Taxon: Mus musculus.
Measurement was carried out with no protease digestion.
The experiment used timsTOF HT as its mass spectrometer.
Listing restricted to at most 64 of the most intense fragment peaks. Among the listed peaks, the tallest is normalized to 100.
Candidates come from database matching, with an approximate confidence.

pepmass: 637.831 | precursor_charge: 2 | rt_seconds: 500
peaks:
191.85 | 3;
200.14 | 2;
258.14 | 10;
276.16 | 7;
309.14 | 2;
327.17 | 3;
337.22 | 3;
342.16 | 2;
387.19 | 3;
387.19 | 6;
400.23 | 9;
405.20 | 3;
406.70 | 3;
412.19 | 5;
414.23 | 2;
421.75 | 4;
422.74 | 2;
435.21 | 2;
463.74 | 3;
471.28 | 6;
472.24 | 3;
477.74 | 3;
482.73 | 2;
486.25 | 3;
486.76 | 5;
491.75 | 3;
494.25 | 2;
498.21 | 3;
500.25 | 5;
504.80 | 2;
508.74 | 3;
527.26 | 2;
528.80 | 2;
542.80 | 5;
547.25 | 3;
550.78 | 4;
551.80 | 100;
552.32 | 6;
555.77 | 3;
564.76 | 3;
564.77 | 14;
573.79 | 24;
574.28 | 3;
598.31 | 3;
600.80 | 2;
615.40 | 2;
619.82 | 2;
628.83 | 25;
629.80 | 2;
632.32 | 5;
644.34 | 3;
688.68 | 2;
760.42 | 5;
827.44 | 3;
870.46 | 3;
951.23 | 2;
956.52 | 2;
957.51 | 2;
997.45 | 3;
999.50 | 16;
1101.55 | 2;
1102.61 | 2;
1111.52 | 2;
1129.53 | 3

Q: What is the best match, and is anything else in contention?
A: GDWRKNIEEK
Probability correct: 99%

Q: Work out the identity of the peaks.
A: 258.14: y2-H2O, 276.16: y2, 387.19: y3-H2O, 405.20: y3, 471.28: int(WRK), 498.21: b4-NH3, 500.25: b8^2+, 542.80: y8-H2O^2+, 551.80: y8^2+, 555.77: b9-H2O^2+, 564.77: b9^2+, 600.80: y9-NH3^2+, 628.83: prec-H2O^2+, 760.42: y6, 870.46: b7, 999.50: b8, 1102.61: y8, 1111.52: b9-NH3

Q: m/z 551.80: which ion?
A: mz=551.80; ion=y8^2+; description=the last 8 residues (WRKNIEEK), charge 2+

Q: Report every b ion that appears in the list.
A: b7, b8 and b9.

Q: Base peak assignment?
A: That's y8^2+ at m/z 551.80, in other words the last 8 residues (WRKNIEEK), charge 2+.